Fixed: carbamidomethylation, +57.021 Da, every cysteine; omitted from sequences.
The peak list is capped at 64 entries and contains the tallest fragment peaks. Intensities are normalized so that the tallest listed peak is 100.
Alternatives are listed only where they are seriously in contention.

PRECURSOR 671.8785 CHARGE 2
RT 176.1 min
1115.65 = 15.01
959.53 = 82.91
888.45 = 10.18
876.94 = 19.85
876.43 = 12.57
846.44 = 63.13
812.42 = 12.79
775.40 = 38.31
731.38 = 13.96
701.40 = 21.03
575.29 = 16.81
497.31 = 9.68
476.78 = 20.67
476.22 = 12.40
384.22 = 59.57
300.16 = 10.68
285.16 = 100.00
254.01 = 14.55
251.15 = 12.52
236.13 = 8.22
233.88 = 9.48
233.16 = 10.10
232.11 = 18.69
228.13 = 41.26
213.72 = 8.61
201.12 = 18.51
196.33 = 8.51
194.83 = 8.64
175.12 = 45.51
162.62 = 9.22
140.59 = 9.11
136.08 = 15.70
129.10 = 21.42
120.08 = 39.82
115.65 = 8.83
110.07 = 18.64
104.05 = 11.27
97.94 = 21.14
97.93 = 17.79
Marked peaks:
* 175.12 = y1
* 476.22 = y3
* 575.29 = y4
* 775.40 = y6
* 846.44 = y7
* 959.53 = y8
* 228.13 = b2
* 285.16 = b3
* 384.22 = b4
* 497.31 = b5
* 201.12 = internal SL
Sequence: (+43.01)-ALGVLASLVWDR
Reliability: 85%
Other candidates: something unlisted (15%)
Mods: carbamylation on the N-terminus
Molecular formula: C61H99N17O17
Explained intensity: 54%
Backbone bonds with an ion: 8 of 11
Source protein: Citrate synthase (NEMVEDRAFT_v1g82156, A7RI62)
Protein positions: 397-408
Organism: Nematostella vectensis
Residues the ladder does not order: A1-L2, S7-L8, W10-D11

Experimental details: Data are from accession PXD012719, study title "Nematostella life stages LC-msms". Organism(s): Nematostella vectensis. The protease used was trypsin. The peptide ions were fragmented by HCD; the mass spectrometer was Q Exactive.